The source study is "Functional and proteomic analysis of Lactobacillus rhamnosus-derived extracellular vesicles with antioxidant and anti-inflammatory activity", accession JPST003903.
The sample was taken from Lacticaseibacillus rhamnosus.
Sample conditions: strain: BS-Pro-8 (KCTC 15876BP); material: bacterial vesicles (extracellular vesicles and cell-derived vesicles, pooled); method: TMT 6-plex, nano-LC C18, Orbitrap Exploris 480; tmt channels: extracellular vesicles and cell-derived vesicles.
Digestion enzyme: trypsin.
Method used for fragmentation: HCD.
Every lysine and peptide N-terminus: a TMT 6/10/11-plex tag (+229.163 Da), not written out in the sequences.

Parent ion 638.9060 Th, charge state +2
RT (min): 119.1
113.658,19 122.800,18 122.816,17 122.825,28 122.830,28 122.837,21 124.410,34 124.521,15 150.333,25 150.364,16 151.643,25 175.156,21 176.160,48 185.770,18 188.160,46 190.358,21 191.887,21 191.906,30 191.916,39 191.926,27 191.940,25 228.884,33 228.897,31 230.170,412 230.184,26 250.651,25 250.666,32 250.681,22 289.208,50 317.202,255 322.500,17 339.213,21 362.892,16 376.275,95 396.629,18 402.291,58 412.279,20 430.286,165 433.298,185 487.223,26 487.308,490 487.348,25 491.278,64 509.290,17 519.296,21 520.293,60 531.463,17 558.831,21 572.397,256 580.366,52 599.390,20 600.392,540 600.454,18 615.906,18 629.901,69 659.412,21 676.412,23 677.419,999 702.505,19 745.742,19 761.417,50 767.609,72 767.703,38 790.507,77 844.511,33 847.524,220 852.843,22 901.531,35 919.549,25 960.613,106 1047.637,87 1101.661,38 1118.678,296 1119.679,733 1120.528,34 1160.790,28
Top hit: SLGLPFGK
Reliability: confident, 99%
Alternative assignments: none close
PTMs: only the fixed ones
Molecular formula: C55[13C]8H103N11[15N]2O14
Theoretical neutral mass: 1275.7957 Da
Explained intensity: 62%
Bond coverage: 7 of 7
Stretches of unproven order: none
Peak annotations:
  230.170 tag ion
  289.208 a1
  317.202 b1
  339.213 y4 2+
  376.275 y1
  402.291 a2
  412.279 b2-H2O
  430.286 b2
  433.298 y2
  487.308 b3
  572.397 a4
  580.366 y3
  600.392 b4
  629.901 p-H2O 2+
  659.412 y4-H2O
  677.419 y4
  790.507 y5
  844.511 b6
  847.524 y6
  901.531 b7
  960.613 y7